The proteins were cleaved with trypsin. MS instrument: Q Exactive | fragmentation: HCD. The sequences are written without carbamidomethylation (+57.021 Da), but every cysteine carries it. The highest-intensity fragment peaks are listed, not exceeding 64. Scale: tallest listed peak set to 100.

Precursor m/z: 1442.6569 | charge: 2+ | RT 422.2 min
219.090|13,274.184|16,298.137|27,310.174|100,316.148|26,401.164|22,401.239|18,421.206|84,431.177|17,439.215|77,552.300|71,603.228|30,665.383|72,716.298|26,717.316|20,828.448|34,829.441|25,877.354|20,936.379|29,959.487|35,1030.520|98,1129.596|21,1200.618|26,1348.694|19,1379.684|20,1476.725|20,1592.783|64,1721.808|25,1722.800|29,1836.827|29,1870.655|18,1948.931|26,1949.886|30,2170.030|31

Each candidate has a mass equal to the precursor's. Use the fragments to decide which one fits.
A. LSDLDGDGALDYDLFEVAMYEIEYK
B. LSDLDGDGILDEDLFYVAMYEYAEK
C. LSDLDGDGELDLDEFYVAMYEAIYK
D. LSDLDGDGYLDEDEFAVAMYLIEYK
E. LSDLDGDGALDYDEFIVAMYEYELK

Candidate D.

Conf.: 99%
Assigned peaks:
298.137,b3-18
310.174,y2
316.148,b3
401.164,internal DLDG
421.206,y3-18
431.177,internal SDLD
439.215,y3
552.300,y4
665.383,y5
716.298,b7
828.448,y6
936.379,b9
959.487,y7
1030.520,y8
1129.596,y9
1200.618,y10
1476.725,y12
1948.931,y16